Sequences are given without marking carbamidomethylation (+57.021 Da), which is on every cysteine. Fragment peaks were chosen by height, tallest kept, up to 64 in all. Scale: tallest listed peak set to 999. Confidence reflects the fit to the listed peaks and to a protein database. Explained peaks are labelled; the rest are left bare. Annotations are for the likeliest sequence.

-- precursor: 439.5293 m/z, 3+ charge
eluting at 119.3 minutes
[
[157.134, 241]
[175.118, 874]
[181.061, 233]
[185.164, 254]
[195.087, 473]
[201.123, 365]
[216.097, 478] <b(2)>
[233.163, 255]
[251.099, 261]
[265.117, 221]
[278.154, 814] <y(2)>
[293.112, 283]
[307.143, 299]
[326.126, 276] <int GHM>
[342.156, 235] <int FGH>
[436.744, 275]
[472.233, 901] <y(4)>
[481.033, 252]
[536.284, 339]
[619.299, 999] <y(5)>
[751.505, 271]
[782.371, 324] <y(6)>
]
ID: TNFGDYFGHMK (confidence 99%)
Theoretical neutral mass: 1315.5656 Da
Precursor mass error: +0.4 ppm
Backbone bonds with an ion: 5 of 10

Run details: The sample under study is from Pseudomonas aeruginosa PAO1. Experimental condition: material: cells; medium: M9 minimal medium; time: 16 h (mid-log phase). Peptides were produced with trypsin as the protease. Measurements were performed with Q Exactive as the instrument.